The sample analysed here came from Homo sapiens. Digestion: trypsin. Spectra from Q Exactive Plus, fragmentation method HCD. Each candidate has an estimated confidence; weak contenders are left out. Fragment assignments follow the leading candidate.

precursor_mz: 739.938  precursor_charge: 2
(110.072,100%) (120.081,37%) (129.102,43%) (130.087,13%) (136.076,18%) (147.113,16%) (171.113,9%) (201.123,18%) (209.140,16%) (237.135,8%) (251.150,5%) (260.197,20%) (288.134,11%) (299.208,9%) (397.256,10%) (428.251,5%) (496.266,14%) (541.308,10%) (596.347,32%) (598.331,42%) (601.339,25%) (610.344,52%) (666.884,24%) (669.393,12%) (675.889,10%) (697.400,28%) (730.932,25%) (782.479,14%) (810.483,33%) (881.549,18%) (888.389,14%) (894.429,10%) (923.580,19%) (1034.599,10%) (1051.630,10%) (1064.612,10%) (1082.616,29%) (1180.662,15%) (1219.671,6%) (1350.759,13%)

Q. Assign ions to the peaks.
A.
- 147.11: y1
- 260.20: y2
- 397.26: y3
- 541.31: y5
- 598.33: y6
- 697.40: y7
- 810.48: y8
- 1051.63: y10
- 1180.66: y11
- 1350.76: y13
- 675.89: y13++
- 299.21: b3
- 428.25: b4
- 669.39: b6
- 782.48: b7
- 881.55: b8
- 1082.62: b11
- 1219.67: b12
- 610.34: b12++
- 666.88: b13++
- 129.10: y1-H2O
- 130.09: y1-NH3
- 1034.60: y10-NH3
- 1064.61: b11-H2O
- 601.34: b12-H2O++
- 730.93: p-H2O++
- 171.11: internal-GL
- 251.15: internal-HL
- 110.07: imm. H

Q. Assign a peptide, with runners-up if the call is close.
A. KGLEQLLVGGSHLK [high]

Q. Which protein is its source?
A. Collagen alpha-1(VI) chain (COL6A1, P12109), residues 135 to 148.